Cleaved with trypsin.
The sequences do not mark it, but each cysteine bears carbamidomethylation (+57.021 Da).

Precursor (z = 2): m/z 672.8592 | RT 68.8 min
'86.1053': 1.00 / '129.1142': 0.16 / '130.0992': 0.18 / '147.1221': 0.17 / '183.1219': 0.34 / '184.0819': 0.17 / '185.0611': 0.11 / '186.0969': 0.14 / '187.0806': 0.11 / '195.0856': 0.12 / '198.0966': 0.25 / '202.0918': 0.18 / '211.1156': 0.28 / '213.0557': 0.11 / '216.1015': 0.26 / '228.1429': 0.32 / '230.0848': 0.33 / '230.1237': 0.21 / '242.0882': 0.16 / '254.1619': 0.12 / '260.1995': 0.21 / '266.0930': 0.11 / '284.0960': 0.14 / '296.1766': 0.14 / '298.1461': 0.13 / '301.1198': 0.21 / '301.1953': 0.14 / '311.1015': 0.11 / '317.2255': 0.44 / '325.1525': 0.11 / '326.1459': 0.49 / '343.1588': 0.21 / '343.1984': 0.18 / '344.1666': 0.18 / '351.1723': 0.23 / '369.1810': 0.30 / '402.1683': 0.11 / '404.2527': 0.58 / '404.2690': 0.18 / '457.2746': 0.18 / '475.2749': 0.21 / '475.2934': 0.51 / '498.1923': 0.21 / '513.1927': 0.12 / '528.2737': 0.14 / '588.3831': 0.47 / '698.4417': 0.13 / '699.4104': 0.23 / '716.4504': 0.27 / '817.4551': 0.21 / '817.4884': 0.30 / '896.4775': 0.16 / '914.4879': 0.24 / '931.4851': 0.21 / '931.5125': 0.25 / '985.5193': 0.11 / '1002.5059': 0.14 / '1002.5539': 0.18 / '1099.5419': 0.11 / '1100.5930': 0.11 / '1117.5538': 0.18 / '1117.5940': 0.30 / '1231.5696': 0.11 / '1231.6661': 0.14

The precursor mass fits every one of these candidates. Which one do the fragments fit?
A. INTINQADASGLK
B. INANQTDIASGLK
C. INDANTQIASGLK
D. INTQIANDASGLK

C. Ion types: b and y; matched: 4 for A, 5 for B, 9 for C and 4 for D.

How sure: 0.99
Peak annotations: 216.1015 = int ASG, 260.1995 = y2, 317.2255 = y3, 325.1525 = b3-H2O, 343.1588 = b3, 343.1984 = int TQI, 402.1683 = int DANT, 404.2527 = y4, 457.2746 = y5-H2O, 475.2934 = y5, 588.3831 = y6, 699.4104 = y7-NH3, 817.4884 = y8, 914.4879 = y9-NH3, 931.5125 = y9, 985.5193 = y10-NH3, 1002.5539 = y10, 1117.5940 = y11